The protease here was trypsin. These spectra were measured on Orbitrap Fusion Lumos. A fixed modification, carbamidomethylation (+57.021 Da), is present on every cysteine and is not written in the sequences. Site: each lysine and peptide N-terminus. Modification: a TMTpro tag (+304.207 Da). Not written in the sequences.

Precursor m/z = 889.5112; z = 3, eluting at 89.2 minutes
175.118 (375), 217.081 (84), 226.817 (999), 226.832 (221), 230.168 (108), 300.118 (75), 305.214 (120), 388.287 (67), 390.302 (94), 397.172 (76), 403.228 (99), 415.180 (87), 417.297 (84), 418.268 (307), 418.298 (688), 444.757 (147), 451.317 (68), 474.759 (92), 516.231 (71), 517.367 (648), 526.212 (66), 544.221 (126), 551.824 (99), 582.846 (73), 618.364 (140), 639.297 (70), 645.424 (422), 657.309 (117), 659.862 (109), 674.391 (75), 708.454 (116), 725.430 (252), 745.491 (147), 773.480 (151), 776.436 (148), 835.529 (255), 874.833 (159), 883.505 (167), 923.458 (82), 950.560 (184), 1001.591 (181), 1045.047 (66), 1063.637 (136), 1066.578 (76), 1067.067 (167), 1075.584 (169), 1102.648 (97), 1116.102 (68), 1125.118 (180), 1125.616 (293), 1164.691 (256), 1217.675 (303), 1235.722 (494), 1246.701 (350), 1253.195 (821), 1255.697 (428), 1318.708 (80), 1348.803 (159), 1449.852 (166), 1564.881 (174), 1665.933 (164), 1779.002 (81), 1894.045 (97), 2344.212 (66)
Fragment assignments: y1 at 175.118, TD internal at 217.081, intact tag at 305.214, a1 at 390.302, y3 at 403.228, y4 2+ at 418.268, b1 at 418.298, b2 at 517.367, y7 2+ at 582.846, y8 2+ at 618.364, b3 at 645.424, y10 2+ at 725.430, a4 at 745.491, b4 at 773.480, y4 at 835.529, precursor-H2O 3+ at 883.505, y5 at 950.560, b6 at 1001.591, y6 at 1063.637, y16-H2O 2+ at 1066.578, y16-NH3 2+ at 1067.067, y16 2+ at 1075.584, b7 at 1102.648, y17-H2O 2+ at 1116.102, y17 2+ at 1125.118, y17 2+ iso1 at 1125.616, y7 at 1164.691, b8 at 1217.675, y8 at 1235.722, b17 2+ at 1246.701, b9 at 1318.708, y9 at 1348.803, y10 at 1449.852, y11 at 1564.881, y12 at 1665.933, y13 at 1779.002, y14 at 1894.045
Suggested sequence: LVQQDLTDTLATLDKIDR 99%
Chemical formula: C104[13C]14H202N26[15N]4O38
Theoretical neutral mass: 2665.5147 Da
Error: -1.1 ppm
Explained intensity: 63%
Bond coverage: 16 of 17
Neutral mass: 2665.512 Da